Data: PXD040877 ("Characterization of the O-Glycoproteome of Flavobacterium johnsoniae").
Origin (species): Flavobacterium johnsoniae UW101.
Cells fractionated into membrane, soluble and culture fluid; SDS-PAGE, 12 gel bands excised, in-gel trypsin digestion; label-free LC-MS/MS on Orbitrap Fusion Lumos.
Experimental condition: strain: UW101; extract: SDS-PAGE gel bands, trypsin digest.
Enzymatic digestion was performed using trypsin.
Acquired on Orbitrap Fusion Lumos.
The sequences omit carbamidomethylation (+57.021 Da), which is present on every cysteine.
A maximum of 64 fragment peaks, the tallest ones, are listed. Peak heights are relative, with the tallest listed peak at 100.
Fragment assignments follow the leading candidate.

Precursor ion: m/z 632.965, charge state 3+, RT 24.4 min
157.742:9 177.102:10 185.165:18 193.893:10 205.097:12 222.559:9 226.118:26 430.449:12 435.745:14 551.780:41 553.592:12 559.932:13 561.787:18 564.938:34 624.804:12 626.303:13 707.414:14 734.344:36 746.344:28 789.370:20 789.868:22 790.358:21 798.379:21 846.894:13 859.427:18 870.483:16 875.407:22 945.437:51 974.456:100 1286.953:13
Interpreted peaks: 734.344: y11 2+; 564.938: y13 3+; 789.868: y12-NH3 2+; 875.407: y14 2+; 798.379: y12 2+; 789.370: y12-H2O 2+; 561.787: y8 2+; 870.483: y6; 435.745: y6 2+; 707.414: y5; 846.894: y13 2+; 626.303: y9 2+; 205.097: b2; 177.102: a2
Leading candidate: FGPQTDEHDYEFKRK, near certain
Mods: none
Calculated mass: 1895.8802 Da
Explained intensity: 40%
Cleavages seen: 8 of 14
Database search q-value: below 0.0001
Protein: Translation initiation factor IF-3 (Fjoh_0025, A5FP02)
Protein positions: 48-62
Taxon: Flavobacterium johnsoniae
Neutral mass: 1895.873 Da